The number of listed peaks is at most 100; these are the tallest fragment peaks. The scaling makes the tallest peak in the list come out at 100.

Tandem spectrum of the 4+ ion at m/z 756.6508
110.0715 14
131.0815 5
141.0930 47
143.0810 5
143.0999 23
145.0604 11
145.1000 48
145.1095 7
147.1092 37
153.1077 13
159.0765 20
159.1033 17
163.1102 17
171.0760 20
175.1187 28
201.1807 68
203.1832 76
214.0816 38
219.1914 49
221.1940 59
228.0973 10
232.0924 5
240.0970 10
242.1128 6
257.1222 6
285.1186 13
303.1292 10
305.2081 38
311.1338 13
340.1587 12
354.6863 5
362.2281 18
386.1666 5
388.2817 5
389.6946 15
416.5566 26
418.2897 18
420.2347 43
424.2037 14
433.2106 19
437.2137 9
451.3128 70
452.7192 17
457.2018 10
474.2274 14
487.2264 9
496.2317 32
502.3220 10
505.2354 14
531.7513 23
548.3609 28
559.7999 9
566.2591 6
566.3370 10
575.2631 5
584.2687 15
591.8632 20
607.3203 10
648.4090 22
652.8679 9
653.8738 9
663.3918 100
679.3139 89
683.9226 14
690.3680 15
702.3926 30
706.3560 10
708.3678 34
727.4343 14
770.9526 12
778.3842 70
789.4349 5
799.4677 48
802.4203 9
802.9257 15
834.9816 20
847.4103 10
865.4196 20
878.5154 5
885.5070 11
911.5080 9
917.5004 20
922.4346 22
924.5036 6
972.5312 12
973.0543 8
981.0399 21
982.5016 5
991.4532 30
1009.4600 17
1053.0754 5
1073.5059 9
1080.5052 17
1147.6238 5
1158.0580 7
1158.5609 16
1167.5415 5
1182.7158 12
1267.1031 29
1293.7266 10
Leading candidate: (itraq8)-N(deam)SGDVSGSASSTAGSSAISK(itraq8)PN(deam)K(itraq8)
Confidence: very strong, 99%
Intensity explained: 38%; Cleavages seen: 19 of 22
Identified fragments: 214.0816 (int SGS-18), 232.0924 (int SGS), 303.1292 (int SGSA), 305.2081 (intact tag), 420.2347 (b1), 451.3128 (y1), 566.3370 (y2), 591.8632 (y5(2+)), 648.4090 (y6(2+)), 663.3918 (y3), 679.3139 (b4), 683.9226 (y7(2+)), 727.4343 (y8(2+)), 770.9526 (y9(2+)), 778.3842 (b5), 799.4677 (y10(2+)), 834.9816 (y11(2+)), 847.4103 (b6-18), 865.4196 (b6), 885.5070 (y12(2+)), 922.4346 (b7), 972.5312 (y14(2+)), 991.4532 (b8-18), 1009.4600 (b8), 1080.5052 (b9), 1167.5415 (b10), 1182.7158 (y5)

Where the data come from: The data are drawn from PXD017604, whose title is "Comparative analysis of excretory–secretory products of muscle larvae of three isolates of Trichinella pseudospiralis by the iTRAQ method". Source species: Trichinella pseudospiralis. Excretory-secretory products of muscle larvae from three geographic isolates of Trichinella pseudospiralis (Russia, USA, Australia) were compared by iTRAQ-based quantitative proteomics. Each isolate was labelled with two iTRAQ channels, and all six were pooled, so every run holds all isolates. Recorded for this sample: material: excretory-secretory products of muscle larvae; time: muscle larva stage; isolates mixed: USA, Australia, Russia (2 channels each). Digestion: trypsin. Which instrument? Q Exactive.